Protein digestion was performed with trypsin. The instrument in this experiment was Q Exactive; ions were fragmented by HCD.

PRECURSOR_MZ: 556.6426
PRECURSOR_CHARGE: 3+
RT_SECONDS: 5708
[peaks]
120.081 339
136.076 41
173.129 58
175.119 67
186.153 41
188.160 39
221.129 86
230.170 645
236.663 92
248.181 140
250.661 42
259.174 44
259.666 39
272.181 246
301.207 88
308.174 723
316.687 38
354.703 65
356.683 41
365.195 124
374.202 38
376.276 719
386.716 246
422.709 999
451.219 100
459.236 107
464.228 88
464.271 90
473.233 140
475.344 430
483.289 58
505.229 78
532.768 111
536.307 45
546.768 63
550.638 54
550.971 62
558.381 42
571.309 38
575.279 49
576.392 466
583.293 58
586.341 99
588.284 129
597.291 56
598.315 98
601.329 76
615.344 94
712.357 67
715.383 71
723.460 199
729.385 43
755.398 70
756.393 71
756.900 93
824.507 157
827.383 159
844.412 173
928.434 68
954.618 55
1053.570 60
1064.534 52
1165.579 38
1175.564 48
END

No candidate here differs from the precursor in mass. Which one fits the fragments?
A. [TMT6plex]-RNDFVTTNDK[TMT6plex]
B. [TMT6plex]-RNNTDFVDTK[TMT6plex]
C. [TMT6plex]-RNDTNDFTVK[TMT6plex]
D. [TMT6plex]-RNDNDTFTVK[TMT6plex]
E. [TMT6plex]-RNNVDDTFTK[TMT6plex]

D
Count of matched b and y ions: 5 for A, 2 for B, 11 for C, 16 for D and 2 for E.

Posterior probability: 0.99
Ion assignments:
Imm-F 120.081
whole tag 230.170
b2^2+ 250.661
b3^2+ 308.174
b4-NH3^2+ 356.683
b4^2+ 365.195
y1 376.276
b5^2+ 422.709
b6-H2O^2+ 464.228
b6^2+ 473.233
y2 475.344
b2-NH3 483.289
b7^2+ 546.768
precursor-H2O^3+ 550.638
precursor-NH3^3+ 550.971
y3-H2O 558.381
y3 576.392
b8-H2O^2+ 588.284
b8^2+ 597.291
b3-NH3 598.315
b3 615.344
b4-NH3 712.357
y4 723.460
b4 729.385
y5 824.507
b5-NH3 827.383
b5 844.412
b6-NH3 928.434
y7 1053.570
b8-H2O 1175.564